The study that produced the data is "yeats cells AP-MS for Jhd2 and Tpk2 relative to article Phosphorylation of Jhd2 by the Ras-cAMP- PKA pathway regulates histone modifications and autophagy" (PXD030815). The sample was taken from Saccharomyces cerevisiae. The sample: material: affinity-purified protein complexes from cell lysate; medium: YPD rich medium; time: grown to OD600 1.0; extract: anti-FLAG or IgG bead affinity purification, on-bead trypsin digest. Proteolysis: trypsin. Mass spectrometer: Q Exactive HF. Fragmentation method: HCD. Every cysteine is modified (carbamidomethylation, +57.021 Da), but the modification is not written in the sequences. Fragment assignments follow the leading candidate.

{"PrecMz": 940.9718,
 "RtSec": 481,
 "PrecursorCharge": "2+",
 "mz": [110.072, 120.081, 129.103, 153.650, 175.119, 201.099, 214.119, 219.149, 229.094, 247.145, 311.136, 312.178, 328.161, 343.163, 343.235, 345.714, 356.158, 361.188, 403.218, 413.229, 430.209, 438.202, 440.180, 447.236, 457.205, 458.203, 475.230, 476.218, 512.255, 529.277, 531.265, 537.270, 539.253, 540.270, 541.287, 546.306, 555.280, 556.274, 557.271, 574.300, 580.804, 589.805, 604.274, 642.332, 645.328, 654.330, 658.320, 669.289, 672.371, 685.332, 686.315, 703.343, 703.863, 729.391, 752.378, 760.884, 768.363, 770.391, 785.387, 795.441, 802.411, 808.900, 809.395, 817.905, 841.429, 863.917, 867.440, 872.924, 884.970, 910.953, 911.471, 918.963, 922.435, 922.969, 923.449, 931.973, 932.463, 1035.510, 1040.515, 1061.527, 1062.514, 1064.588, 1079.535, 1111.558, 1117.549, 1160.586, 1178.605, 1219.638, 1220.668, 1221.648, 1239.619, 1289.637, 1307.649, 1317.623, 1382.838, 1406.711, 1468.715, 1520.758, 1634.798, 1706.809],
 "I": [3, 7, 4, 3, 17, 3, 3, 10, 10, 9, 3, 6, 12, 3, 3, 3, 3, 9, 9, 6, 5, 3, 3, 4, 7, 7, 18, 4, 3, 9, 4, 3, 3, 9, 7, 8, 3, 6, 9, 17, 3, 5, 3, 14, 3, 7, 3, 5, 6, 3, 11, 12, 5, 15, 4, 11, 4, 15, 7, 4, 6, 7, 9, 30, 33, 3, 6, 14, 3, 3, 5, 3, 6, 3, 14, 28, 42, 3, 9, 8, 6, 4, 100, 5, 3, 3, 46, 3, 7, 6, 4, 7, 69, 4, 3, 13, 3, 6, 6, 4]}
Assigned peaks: 1079.535 -> y9; 1307.649 -> y11; 1178.605 -> y10; 932.463 -> prec-NH3^2; 841.429 -> y7; 817.905 -> y14^2; 931.973 -> prec-H2O^2; 475.230 -> b4; 175.119 -> y1; 574.300 -> b5; 770.391 -> y6; 642.332 -> y5; 1406.711 -> y12; 328.161 -> int. VNN; 703.343 -> b6; 760.884 -> y13^2; 686.315 -> b6-NH3; 219.149 -> a2; 229.094 -> int. NN; 361.188 -> b3; 557.271 -> b5-NH3; 1040.515 -> b9; 247.145 -> b2; 809.395 -> y14-NH3^2; 540.270 -> y9^2; 546.306 -> a5; 1061.527 -> y9-H2O; 458.203 -> b4-NH3; 541.287 -> y4; 1289.637 -> y11-H2O; 785.387 -> b14^2; 654.330 -> y11^2; 808.900 -> y14-H2O^2; 457.205 -> int. NNVE; 120.081 -> immonium F; 312.178 -> y2; 802.411 -> b7; 1634.798 -> y14; 1062.514 -> y9-NH3; 413.229 -> y3; 922.435 -> b8-NH3; 1520.758 -> y13; 867.440 -> y15^2; 556.274 -> b10^2; 703.863 -> y12^2; 589.805 -> y10^2; 1111.558 -> b10; 1239.619 -> b11; 447.236 -> a4; 1706.809 -> b15; 752.378 -> y6-H2O; 531.265 -> y9-H2O^2; 110.072 -> immonium H; 645.328 -> y11-H2O^2; 1160.586 -> y10-H2O; 214.119 -> int. VN; 343.163 -> int. NVE; 1468.715 -> b13; 201.099 -> int. NN-CO; 685.332 -> b6-H2O; 580.804 -> y10-H2O^2
Putative peptide: FVNNVEVHTAQTQTHR (99%)
Elemental formula: C80H125N27O26; Theoretical neutral mass: 1879.9289 Da; Mass error: +0.1 ppm; Matched intensity: 80%; Termini: one end was not made by the enzyme